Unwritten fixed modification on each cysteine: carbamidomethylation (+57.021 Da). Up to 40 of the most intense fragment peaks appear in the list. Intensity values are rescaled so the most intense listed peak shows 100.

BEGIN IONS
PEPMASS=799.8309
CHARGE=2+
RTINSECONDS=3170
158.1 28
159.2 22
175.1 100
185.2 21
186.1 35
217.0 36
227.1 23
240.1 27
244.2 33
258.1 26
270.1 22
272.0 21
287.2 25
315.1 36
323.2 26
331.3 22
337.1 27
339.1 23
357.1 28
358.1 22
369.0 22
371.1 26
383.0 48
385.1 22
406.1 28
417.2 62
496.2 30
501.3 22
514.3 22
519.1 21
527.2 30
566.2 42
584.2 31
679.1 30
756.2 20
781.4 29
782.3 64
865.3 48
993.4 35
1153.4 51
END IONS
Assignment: VGMGTCQGELCACR
Assignment confidence: 99%
Modified residues: only the fixed ones
Molecular formula: C60H103N21O22S4
Error: +0.2 ppm
Bonds covered: 7 of 13
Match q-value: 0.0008
Protein match: Anaerobic glycerol-3-phosphate dehydrogenase subunit A (glpA, P0A9C1)
Position in protein: 465-478
Explained peaks:
y1-NH3	158.1
y1	175.1
b3-H2O	270.1
y3	406.1
y4	566.2
y5	679.1
y7	865.3
y8	993.4
y9	1153.4

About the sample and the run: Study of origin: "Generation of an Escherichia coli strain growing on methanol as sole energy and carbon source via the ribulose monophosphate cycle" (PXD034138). This one is from Escherichia coli. Sample conditions: material: cells. The peptides come from proteins digested with trypsin. What were the spectra measured on? Orbitrap Fusion Lumos. The fragment scans are low resolution (about ±0.5 m/z).